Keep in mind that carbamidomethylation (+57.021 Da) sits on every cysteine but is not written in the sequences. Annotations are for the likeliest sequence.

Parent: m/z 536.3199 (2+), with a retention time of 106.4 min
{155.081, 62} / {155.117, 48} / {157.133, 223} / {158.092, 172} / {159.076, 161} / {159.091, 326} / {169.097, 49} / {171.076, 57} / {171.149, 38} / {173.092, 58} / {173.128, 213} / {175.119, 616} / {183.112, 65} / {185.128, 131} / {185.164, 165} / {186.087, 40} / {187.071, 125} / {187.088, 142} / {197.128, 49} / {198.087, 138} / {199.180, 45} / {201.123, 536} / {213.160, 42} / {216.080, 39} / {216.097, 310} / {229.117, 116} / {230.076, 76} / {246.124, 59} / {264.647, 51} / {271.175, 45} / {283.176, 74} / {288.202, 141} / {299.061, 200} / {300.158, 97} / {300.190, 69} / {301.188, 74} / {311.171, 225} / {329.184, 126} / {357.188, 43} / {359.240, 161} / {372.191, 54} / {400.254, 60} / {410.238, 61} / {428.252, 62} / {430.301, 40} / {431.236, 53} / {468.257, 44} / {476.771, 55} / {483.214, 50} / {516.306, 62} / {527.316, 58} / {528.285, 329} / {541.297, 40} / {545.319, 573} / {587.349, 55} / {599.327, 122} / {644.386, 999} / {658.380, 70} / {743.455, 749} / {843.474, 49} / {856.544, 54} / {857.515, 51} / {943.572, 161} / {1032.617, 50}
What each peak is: 175.119 -> y1, 288.202 -> y2, 359.240 -> y3, 545.319 -> y4, 644.386 -> y5, 743.455 -> y6, 856.544 -> y7, 943.572 -> y8, 216.097 -> b3, 329.184 -> b4, 428.252 -> b5, 527.316 -> b6, 158.092 -> y1-17, 271.175 -> y2-17, 198.087 -> b3-18, 311.171 -> b4-18, 410.238 -> b5-18, 301.188 -> a4, 400.254 -> a5, 157.133 -> AI-28 internal, 159.076 -> AS internal, 173.128 -> SL-28 internal, 183.112 -> SL-18 internal, 185.128 -> AI internal, 185.164 -> LV-28 internal, 201.123 -> SL internal, 213.160 -> LV internal, 300.190 -> SLV internal, 159.091 -> W immonium
Interpretation: GASLVVWAIR, probability 0.99
Modifications: none
Mass error: +1.5 ppm
Intensity explained: 72%
Bond coverage: 8 of 9
Protein: Glutamate synthase, small subunit (gltD, Q5LLZ4)
Protein positions: 446-455
Species: Ruegeria pomeroyi
Residues whose order the peaks leave open: G1-A2

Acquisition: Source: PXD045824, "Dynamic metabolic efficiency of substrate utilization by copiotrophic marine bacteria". Species in the dataset: Alteromonas macleodii and Ruegeria pomeroyi DSS-3. Sample conditions: strain: DSS-3; material: cells; medium: acetate. Digestion protease: trypsin. Instrument of acquisition: Orbitrap Fusion.